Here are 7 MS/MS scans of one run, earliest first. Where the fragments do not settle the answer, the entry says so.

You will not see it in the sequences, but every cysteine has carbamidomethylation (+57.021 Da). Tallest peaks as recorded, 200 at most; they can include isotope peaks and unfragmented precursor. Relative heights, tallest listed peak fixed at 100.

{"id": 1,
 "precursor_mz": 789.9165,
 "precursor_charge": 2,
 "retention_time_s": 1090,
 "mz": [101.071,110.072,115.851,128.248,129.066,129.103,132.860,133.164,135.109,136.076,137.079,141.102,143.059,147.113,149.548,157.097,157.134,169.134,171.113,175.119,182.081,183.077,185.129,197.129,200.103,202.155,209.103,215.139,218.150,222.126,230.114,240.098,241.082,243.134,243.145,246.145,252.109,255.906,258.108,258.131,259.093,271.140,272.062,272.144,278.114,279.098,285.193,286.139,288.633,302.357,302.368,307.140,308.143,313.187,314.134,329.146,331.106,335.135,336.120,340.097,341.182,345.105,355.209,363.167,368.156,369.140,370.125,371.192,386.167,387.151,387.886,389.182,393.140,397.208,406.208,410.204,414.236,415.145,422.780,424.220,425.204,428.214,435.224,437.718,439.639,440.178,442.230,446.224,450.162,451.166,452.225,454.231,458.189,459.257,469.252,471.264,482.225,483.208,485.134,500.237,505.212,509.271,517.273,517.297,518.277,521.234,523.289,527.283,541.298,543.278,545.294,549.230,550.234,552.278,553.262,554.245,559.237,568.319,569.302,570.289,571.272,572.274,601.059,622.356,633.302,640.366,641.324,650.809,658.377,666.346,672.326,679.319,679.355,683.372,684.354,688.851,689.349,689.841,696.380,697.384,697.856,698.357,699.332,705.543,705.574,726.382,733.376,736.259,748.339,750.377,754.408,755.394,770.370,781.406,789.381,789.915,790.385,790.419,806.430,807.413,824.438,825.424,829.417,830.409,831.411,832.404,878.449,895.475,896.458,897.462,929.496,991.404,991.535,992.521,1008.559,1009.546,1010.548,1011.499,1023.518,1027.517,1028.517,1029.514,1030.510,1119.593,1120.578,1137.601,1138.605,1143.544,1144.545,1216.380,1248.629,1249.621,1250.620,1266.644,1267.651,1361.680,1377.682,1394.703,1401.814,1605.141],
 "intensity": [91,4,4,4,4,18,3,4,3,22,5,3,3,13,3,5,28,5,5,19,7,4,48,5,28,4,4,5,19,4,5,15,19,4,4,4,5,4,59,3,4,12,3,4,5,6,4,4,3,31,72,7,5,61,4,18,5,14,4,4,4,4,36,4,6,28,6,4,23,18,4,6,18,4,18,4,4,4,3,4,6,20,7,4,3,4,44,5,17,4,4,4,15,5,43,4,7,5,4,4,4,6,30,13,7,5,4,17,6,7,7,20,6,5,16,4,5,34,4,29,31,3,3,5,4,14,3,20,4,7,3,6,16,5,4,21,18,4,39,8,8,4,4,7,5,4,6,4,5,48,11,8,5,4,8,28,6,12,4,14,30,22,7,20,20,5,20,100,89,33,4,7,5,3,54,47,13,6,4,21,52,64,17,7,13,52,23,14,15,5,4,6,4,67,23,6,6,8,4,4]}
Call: LAQEQIAQ[Deamidated]QVNHAK (confidence 0.90)
Error: +1.4 ppm
Explained intensity: 44%
Neutral mass: 1577.818 Da
Fragment matches:
101.071	Q immonium
110.072	H immonium
129.103	y1-H2O
147.113	y1
157.134	a2
185.129	b2
218.150	y2
285.193	a3
313.187	b3
329.146	int AQE
355.209	y3
368.156	int QEQ-H2O
371.192	int EQI
386.167	int QEQ
414.236	a4
424.220	b4-H2O
425.204	b4-NH3
428.214	int AQ[Deamidated]QV
442.230	b4
452.225	y4-NH3
469.252	y4
552.278	b5-H2O
553.262	b5-NH3
568.319	y5
569.302	y10(2+)
570.289	b5
666.346	b6-NH3
679.355	y6-NH3
683.372	b6
688.851	y12-H2O(2+)
689.349	y12-H2O(2+) iso1
696.380	y6
697.384	y6 iso1
697.856	y12(2+)
698.357	y12(2+) iso1
733.376	y13(2+)
754.408	b7
781.406	p-NH3(2+)
789.915	p(2+)
790.419	p(2+) iso1
825.424	y7
896.458	y8
897.462	y8 iso1
992.521	y9-NH3
1009.546	y9
1010.548	y9 iso1
1120.578	y10-NH3
1137.601	y10
1138.605	y10 iso1
1248.629	y11-H2O
1249.621	y11-NH3
1250.620	y11-NH3 iso1
1266.644	y11
1267.651	y11 iso1
1361.680	b12
1377.682	y12-NH3
1394.703	y12

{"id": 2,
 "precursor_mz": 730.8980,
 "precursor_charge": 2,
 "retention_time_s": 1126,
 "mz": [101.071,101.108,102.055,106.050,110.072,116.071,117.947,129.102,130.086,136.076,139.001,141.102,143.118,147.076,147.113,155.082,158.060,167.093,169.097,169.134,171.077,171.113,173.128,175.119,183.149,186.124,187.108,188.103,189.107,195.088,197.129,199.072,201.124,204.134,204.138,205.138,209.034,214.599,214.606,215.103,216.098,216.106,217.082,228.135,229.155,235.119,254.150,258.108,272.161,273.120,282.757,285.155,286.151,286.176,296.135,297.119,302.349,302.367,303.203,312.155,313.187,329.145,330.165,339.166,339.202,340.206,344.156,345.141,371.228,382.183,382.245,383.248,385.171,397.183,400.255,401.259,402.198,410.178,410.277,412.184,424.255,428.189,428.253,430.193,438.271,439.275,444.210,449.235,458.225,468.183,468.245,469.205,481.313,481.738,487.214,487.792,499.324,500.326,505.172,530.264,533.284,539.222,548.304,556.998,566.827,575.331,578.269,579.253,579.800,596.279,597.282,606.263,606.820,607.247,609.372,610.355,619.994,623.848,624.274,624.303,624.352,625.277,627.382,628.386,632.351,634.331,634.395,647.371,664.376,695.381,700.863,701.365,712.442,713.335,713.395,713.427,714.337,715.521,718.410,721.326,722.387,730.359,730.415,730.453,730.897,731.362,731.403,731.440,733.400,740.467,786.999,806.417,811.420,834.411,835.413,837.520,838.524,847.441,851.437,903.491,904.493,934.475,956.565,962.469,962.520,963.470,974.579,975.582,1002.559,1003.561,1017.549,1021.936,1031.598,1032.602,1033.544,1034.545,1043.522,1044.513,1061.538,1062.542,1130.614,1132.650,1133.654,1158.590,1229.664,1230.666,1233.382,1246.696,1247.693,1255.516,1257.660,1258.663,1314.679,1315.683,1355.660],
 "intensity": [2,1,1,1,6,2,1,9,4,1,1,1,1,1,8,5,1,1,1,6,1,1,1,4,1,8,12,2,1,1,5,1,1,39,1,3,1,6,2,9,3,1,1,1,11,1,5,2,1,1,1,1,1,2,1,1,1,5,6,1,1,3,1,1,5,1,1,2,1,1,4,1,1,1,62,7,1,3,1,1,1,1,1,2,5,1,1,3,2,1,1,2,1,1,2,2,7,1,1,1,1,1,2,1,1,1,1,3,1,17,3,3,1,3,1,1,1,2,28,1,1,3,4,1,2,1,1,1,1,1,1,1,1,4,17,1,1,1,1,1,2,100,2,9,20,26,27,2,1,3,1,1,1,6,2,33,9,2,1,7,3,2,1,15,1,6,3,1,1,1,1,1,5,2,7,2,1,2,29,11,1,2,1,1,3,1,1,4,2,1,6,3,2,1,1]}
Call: AE[Methyl]NTGHPIQVPVGK (confidence 0.90)
Error: +2.1 ppm
Explained intensity: 66%
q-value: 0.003
Neutral mass: 1459.781 Da
Fragment matches:
101.071	Q immonium
101.108	K immonium
110.072	H immonium
129.102	y1-H2O
130.086	y1-NH3
147.113	y1
167.093	int GH-CO
169.134	int VP-CO
186.124	y2-H2O
187.108	a2
188.103	int NT-CO
189.107	int NT-CO iso1
195.088	int GH
197.129	int VP
204.134	y2
205.138	y2 iso1
215.103	b2
216.098	int NT
216.106	b2 iso1
228.135	int QV
235.119	int HP
254.150	int PVG
258.108	int E[Methyl]N
273.120	int NTG
286.176	y3-NH3
296.135	int TGH
303.203	y3
329.145	b3
339.202	int PIQ
340.206	int PIQ iso1
382.245	y4-H2O
383.248	y4-H2O iso1
400.255	y4
401.259	y4 iso1
402.198	a4
410.178	int NTGH
412.184	b4-H2O
424.255	int QVPV
430.193	b4
438.271	int PIQV
439.275	int PIQV iso1
469.205	b5-H2O
481.738	b9(2+)
487.214	b5
487.792	y9(2+)
499.324	y5
500.326	y5 iso1
566.827	y11(2+)
579.800	b11(2+)
596.279	a6
597.282	a6 iso1
606.263	b6-H2O
607.247	b6-NH3
610.355	y6-NH3
623.848	y12(2+)
624.274	b6
624.352	y12(2+) iso1
625.277	b6 iso1
627.382	y6
628.386	y6 iso1
634.395	int PIQVPV
695.381	y13(2+)
721.326	b7
722.387	p-NH3(2+)
730.897	p(2+)
731.403	p(2+) iso1
740.467	y7
806.417	a8
834.411	b8
835.413	b8 iso1
837.520	y8
838.524	y8 iso1
934.475	a9
962.469	b9
963.470	b9 iso1
974.579	y9
975.582	y9 iso1
1031.598	y10
1032.602	y10 iso1
1033.544	a10
1034.545	a10 iso1
1043.522	b10-H2O
1044.513	b10-NH3
1061.538	b10
1062.542	b10 iso1
1132.650	y11
1133.654	y11 iso1
1158.590	b11
1229.664	y12-NH3
1230.666	y12-NH3 iso1
1246.696	y12
1247.693	y12 iso1
1257.660	b12
1258.663	b12 iso1
1314.679	b13
1315.683	b13 iso1

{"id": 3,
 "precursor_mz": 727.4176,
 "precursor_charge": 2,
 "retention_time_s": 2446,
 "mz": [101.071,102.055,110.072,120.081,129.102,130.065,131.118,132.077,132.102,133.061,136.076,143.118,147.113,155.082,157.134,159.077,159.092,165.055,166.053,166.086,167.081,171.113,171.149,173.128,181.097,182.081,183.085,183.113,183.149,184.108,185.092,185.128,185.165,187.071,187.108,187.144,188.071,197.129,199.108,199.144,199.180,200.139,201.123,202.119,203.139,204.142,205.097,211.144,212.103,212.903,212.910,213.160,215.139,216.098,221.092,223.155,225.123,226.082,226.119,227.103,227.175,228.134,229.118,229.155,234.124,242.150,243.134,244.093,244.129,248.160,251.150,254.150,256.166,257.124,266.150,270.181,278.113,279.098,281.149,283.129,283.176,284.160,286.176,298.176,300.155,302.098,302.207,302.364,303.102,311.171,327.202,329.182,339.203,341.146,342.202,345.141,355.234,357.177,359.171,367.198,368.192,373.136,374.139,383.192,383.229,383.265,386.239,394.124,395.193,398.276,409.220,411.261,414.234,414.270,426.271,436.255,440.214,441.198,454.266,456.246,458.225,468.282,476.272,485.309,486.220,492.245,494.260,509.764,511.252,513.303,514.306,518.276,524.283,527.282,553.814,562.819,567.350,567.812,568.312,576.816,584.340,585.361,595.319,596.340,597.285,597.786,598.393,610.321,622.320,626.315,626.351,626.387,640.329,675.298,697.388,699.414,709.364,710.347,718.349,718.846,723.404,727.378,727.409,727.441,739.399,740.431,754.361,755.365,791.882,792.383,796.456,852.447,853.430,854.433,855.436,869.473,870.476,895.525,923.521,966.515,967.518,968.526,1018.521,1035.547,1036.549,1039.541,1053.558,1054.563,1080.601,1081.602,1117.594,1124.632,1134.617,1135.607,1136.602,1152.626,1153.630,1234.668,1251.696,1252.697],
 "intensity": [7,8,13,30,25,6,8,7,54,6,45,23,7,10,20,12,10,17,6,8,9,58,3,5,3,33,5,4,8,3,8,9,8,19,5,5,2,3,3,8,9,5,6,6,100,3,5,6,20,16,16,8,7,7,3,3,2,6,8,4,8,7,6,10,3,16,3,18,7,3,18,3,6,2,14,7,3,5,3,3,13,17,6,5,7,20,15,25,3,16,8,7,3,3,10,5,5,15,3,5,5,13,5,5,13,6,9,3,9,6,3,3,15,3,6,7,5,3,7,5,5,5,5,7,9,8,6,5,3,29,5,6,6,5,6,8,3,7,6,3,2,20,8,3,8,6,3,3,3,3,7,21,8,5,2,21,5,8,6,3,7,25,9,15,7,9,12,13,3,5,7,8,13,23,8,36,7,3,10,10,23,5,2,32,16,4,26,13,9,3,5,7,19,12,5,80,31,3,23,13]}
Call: DKGIVLNEPSVVAL (confidence 0.99)
Error: +1.3 ppm
Explained intensity: 39%
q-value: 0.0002
Neutral mass: 1452.821 Da
Peptide ends: one end was not made by the enzyme
Fragment matches:
102.055	E immonium
132.102	y1
185.128	y2-H2O
203.139	y2
204.142	y2 iso1
226.119	b2-H2O
227.103	b2-NH3
244.129	b2
266.150	int PSV-H2O
270.181	int GIV
284.160	int PSV
286.176	int SVV
302.207	y3
327.202	int VLN
341.146	int NEP
357.177	int LNE
383.229	int PSVV
383.265	y4-H2O
386.239	a4
398.276	int KGIV
414.234	b4
454.266	int PSVVA
456.246	int VLNE
485.309	a5
513.303	b5
514.306	b5 iso1
518.276	b10-H2O(2+)
527.282	b10(2+)
567.350	y6-H2O
567.812	b11-H2O(2+)
568.312	b11-H2O(2+) iso1
576.816	b11(2+)
585.361	y6
598.393	a6
626.351	b12(2+)
626.387	b6
723.404	b7-NH3
740.431	b7
852.447	b8-NH3
869.473	b8
870.476	b8 iso1
923.521	y9-H2O
1035.547	b10-H2O
1036.549	b10-H2O iso1
1053.558	b10
1054.563	b10 iso1
1124.632	a11
1134.617	b11-H2O
1152.626	b11
1153.630	b11 iso1
1234.668	b12-NH3
1251.696	b12
1252.697	b12 iso1

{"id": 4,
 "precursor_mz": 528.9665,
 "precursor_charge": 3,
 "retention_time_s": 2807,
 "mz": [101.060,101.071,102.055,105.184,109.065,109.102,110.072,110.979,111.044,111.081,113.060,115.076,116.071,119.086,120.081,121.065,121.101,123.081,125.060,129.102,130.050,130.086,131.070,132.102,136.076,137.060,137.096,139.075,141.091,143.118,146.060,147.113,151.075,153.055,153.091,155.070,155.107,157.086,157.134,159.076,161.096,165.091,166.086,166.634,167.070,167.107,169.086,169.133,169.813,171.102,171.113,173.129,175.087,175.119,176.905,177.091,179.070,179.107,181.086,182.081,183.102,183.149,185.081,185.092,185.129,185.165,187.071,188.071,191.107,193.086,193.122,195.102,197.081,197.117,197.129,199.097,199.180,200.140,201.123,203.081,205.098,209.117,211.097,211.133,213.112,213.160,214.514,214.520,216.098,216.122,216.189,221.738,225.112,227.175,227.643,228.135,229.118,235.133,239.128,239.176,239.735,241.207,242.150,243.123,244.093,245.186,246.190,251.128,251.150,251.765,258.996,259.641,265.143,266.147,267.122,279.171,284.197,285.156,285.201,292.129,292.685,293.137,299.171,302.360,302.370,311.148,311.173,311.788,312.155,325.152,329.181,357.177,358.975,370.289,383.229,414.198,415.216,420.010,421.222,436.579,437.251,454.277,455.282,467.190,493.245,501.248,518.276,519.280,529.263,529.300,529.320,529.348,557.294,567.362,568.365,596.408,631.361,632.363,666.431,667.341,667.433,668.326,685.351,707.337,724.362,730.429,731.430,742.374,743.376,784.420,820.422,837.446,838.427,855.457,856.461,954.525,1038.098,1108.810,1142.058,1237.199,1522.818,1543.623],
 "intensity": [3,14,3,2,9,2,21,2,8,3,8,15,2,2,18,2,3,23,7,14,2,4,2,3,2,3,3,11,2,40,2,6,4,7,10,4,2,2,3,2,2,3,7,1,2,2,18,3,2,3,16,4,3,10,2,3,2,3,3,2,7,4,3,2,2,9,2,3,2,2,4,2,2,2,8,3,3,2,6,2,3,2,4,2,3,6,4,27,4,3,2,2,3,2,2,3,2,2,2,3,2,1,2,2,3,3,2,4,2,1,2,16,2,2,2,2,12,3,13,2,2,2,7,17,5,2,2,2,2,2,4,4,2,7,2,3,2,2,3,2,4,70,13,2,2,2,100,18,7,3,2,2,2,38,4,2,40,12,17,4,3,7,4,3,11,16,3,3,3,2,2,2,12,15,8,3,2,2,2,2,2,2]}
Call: GLQDLTNLVIPVM[Oxidation]R (confidence 0.99)
Error: +4.5 ppm
Explained intensity: 46%
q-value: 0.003
Neutral mass: 1583.878 Da
Peptide ends: one end was not made by the enzyme
Fragment matches:
101.071	Q immonium
143.118	a2
171.113	b2
175.119	y1
227.643	y4-CH4SO(2+)
251.128	y4-NH3(2+)
259.641	y4(2+)
299.171	b3
311.173	int LTN-H2O
329.181	int LTN
357.177	int LQD
414.198	b4
421.222	y3
454.277	y4-CH4SO
455.282	y4-CH4SO iso1
501.248	y4-NH3
518.276	y4
519.280	y4 iso1
567.362	y5-CH4SO
568.365	y5-CH4SO iso1
631.361	y5
632.363	y5 iso1
666.431	y6-CH4SO
667.433	y6-CH4SO iso1
724.362	b7-H2O
730.429	y6
731.430	y6 iso1
742.374	b7
837.446	b8-H2O
838.427	b8-NH3
855.457	b8
856.461	b8 iso1
954.525	b9

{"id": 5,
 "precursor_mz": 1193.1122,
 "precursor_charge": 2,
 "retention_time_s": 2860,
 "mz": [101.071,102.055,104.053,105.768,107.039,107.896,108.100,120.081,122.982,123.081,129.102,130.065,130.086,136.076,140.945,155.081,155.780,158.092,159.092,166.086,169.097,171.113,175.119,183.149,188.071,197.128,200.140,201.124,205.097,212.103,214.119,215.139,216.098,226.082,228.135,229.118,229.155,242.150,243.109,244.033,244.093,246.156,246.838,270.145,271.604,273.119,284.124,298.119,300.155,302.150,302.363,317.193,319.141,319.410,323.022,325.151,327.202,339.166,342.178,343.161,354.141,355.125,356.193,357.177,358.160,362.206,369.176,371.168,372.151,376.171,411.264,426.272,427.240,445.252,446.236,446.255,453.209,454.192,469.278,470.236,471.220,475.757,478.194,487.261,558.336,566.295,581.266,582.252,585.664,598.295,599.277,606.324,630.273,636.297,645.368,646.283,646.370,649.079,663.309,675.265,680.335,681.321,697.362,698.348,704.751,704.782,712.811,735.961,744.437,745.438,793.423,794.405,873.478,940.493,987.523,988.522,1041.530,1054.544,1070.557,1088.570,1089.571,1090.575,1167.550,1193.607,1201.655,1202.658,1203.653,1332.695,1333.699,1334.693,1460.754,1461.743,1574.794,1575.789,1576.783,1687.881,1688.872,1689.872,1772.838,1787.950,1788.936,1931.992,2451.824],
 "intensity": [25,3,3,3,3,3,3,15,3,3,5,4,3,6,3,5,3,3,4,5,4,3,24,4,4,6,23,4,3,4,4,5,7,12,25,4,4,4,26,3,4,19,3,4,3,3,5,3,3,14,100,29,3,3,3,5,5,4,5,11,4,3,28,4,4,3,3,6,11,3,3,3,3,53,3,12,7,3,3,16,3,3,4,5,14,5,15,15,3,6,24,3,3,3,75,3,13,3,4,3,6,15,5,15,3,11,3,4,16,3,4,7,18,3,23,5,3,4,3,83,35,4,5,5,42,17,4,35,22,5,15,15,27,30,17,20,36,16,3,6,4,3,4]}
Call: NLQN[Deamidated]QVLNQMITNEVSIQAAR (confidence 0.60); NLQNQ[Deamidated]VLNQMITNEVSIQAAR (confidence 0.20); NLQ[Deamidated]NQVLNQMITNEVSIQAAR (confidence 0.10); N[Deamidated]LQNQVLNQMITNEVSIQAAR (confidence 0.05)
Neutral mass: 2384.210 Da
Fragment matches (top candidate):
101.071	Q immonium
102.055	E immonium
104.053	M immonium
158.092	y1-NH3
175.119	y1
197.128	int IT-H2O
200.140	a2
201.124	int SI
215.139	int IT
216.098	int TN
228.135	b2
229.118	int EV
242.150	int LQ
243.109	int NQ
244.093	int QN[Deamidated]
246.156	y2
317.193	y3
327.202	int VLN
339.166	b3-NH3
343.161	int N[Deamidated]QV
356.193	b3
357.177	int LQN[Deamidated]
372.151	int QN[Deamidated]Q
427.240	y4-H2O
445.252	y4
446.255	y4 iso1
453.209	b4-H2O
454.192	b4-NH3
471.220	b4
558.336	y5
581.266	b5-H2O
582.252	b5-NH3
599.277	b5
645.368	y6
646.370	y6 iso1
680.335	b6-H2O
681.321	b6-NH3
698.348	b6
744.437	y7
745.438	y7 iso1
793.423	b7-H2O
794.405	b7-NH3
873.478	y8
987.523	y9
988.522	y9 iso1
1070.557	y10-H2O
1088.570	y10
1089.571	y10 iso1
1090.575	y10 iso2
1167.550	b10-NH3
1201.655	y11
1202.658	y11 iso1
1203.653	y11 iso2
1332.695	y12
1333.699	y12 iso1
1334.693	y12 iso2
1460.754	y13
1574.794	y14
1575.789	y14 iso1
1576.783	y14 iso2
1687.881	y15
1688.872	y15 iso1
1689.872	y15 iso2

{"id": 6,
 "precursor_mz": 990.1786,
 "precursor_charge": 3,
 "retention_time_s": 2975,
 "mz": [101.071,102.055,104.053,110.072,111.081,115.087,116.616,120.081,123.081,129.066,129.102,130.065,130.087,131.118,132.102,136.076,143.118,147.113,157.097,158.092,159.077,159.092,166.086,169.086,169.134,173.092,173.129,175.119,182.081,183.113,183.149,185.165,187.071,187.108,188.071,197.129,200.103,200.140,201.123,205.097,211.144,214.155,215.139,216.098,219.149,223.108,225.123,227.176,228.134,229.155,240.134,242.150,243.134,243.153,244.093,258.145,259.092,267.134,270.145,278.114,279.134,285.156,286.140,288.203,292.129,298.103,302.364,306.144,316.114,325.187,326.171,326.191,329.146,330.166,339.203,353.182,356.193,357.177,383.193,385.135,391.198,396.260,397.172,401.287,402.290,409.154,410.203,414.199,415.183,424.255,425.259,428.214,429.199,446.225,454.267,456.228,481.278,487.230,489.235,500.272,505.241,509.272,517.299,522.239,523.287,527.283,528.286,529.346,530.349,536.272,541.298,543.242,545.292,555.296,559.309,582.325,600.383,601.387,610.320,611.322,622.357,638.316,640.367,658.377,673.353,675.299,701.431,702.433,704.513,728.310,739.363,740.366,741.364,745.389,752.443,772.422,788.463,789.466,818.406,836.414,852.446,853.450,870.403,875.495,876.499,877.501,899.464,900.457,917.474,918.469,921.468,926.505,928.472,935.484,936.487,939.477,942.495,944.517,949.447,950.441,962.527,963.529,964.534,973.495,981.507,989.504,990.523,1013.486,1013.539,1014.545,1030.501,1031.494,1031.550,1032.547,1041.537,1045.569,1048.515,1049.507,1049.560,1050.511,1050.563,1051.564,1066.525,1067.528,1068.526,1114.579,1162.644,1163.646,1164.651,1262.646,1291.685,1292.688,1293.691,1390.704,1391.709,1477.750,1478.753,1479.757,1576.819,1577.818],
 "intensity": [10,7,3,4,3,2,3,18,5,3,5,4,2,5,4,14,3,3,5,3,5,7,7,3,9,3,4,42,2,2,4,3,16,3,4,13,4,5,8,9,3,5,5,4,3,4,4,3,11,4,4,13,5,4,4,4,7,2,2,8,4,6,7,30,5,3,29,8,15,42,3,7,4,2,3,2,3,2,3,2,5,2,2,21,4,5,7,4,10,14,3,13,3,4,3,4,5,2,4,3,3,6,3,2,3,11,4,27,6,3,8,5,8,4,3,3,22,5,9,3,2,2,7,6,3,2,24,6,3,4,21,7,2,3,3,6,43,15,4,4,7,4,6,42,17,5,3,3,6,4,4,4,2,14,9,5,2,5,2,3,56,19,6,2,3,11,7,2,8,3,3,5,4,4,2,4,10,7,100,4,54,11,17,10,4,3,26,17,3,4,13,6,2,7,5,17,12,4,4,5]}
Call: VSTGTVLNYMPVQVGEEISSSSTAQIIR with an M+2 precursor (confidence 0.99)
Explained intensity: 74%
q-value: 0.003
Neutral mass: 2967.514 Da (M+2 peak)
Fragment matches:
101.071	Q immonium
102.055	E immonium
104.053	M immonium
129.102	int VG-CO
136.076	Y immonium
157.097	int VG
158.092	y1-NH3
159.077	int TG
169.134	int PV-CO
173.092	int TA
173.129	int TV-CO
175.119	y1
183.113	int TV-H2O
187.071	int GE
187.108	b2
197.129	int PV
200.103	int AQ
200.140	int LN-CO
201.123	int TV
214.155	int QI-CO
215.139	int EI-CO
225.123	int EI-H2O
227.176	int II
228.134	int LN
240.134	int GTV-H2O
242.150	int QI
243.134	int EI
243.153	int QI iso1
258.145	int GTV
259.092	int EE
270.145	b3-H2O
278.114	int NY
285.156	int QVG
286.140	int VGE
288.203	y2
298.103	int GEE-H2O
316.114	int GEE
325.187	int PVQ
326.191	int PVQ iso1
330.166	int EIS
391.198	int LNY
401.287	y3
402.290	y3 iso1
409.154	int NYM
414.199	int QVGE
415.183	int VGEE
424.255	int PVQV
425.259	int PVQV iso1
428.214	b5-H2O
429.199	int GEEI
446.225	b5
456.228	int MPVQ
481.278	int PVQVG
517.299	a6
522.239	int LNYM
527.283	b6-H2O
528.286	b6-H2O iso1
529.346	y4
530.349	y4 iso1
545.292	b6
600.383	y5
601.387	y5 iso1
610.320	int PVQVGE
611.322	int PVQVGE iso1
640.367	b7-H2O
658.377	b7
701.431	y6
702.433	y6 iso1
772.422	b8
788.463	y7
789.466	y7 iso1
875.495	y8
876.499	y8 iso1
877.501	y8 iso2
917.474	b9-H2O
935.484	b9
936.487	b9 iso1
942.495	y18-NH3(2+)
944.517	y9-H2O
962.527	y9
963.529	y9 iso1
964.534	y9 iso2
989.504	p(3+)
1031.550	y10-H2O
1032.547	y10-H2O iso1
1048.515	b10-H2O
1049.560	y10
1050.563	y10 iso1
1051.564	y10 iso2
1066.525	b10
1067.528	b10 iso1
1068.526	b10 iso2
1162.644	y11
1163.646	y11 iso1
1164.651	y11 iso2
1262.646	b12
1291.685	y12
1292.688	y12 iso1
1293.691	y12 iso2
1390.704	b13
1391.709	b13 iso1
1477.750	y14
1478.753	y14 iso1
1479.757	y14 iso2
1576.819	y15
1577.818	y15 iso1

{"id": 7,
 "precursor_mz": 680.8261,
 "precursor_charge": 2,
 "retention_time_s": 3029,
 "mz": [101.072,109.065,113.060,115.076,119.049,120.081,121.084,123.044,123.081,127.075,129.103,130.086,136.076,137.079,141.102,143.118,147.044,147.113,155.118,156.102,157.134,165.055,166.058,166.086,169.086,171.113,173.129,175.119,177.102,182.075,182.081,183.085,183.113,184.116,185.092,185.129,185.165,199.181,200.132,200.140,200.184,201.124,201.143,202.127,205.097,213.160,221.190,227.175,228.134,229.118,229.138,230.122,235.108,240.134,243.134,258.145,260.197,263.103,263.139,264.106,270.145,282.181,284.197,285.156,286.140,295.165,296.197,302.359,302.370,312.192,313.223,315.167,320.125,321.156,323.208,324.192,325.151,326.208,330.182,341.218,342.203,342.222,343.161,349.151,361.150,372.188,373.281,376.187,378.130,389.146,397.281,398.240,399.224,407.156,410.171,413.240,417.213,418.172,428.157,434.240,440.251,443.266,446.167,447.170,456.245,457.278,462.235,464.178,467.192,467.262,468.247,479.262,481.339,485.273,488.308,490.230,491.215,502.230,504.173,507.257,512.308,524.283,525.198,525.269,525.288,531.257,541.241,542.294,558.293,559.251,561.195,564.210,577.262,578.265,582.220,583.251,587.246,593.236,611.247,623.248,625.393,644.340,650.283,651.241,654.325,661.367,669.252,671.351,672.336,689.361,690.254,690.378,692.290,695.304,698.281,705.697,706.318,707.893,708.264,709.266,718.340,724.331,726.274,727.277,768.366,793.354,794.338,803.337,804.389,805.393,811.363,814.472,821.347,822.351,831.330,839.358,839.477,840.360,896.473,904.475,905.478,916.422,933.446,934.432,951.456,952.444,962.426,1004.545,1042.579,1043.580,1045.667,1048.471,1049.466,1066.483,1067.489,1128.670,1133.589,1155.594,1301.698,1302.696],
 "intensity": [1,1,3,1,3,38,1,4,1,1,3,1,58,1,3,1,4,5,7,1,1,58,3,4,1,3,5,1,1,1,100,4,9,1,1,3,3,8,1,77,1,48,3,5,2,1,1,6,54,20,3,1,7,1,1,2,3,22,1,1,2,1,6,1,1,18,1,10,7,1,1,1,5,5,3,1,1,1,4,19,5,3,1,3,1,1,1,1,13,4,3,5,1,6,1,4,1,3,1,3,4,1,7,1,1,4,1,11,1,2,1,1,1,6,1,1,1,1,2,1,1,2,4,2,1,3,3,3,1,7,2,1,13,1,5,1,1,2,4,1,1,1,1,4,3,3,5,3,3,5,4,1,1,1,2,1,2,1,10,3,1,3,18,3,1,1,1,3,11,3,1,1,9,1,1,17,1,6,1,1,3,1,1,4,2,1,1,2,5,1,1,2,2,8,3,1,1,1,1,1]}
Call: NILGSGFDFDLY (confidence 0.99)
Error: +2.2 ppm
Explained intensity: 60%
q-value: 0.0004
Neutral mass: 1359.638 Da
Peptide ends: one end was not made by the enzyme
Fragment matches:
120.081	F immonium
121.084	F immonium iso1
136.076	Y immonium
137.079	Y immonium iso1
143.118	int LG-CO
171.113	int LG
177.102	int GF-CO
182.081	y1
183.085	y1 iso1
199.181	int IL-CO
200.140	a2
200.184	int IL-CO iso1
201.124	int DL-CO
201.143	a2 iso1
202.127	int DL-CO iso1
205.097	int GF
227.175	int IL
228.134	b2
229.118	int DL
229.138	b2 iso1
230.122	int DL iso1
235.108	int FD-CO
240.134	int LGS-H2O
258.145	int LGS
263.103	int FD
264.106	int FD iso1
284.197	int ILG
295.165	y2
313.223	a3
315.167	int LGSG
320.125	int GFD
323.208	b3-H2O
324.192	b3-NH3
341.218	b3
342.222	b3 iso1
349.151	int GSGF
376.187	int FDL
378.130	int DFD
398.240	b4
407.156	int SGFD
410.171	int FDF
457.278	a5
467.192	int GFDF
467.262	b5-H2O
468.247	b5-NH3
485.273	b5
491.215	int DFDL
524.283	b6-H2O
525.198	int FDFD
525.269	b6-NH3
525.288	b6-H2O iso1
542.294	b6
661.367	a7
671.351	b7-H2O
672.336	b7-NH3
689.361	b7
804.389	b8
805.393	b8 iso1
933.446	b9-H2O
934.432	b9-NH3
951.456	b9
1048.471	b10-H2O
1049.466	b10-H2O iso1
1066.483	b10
1067.489	b10 iso1

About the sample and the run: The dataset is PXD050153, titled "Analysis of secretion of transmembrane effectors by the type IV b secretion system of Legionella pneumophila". The sample was prepared from Legionella pneumophila. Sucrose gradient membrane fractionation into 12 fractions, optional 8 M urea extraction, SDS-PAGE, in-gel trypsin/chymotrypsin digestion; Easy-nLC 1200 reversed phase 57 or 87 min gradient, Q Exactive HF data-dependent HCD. Proteolysis: trypsin. The spectra were recorded with HCD fragmentation.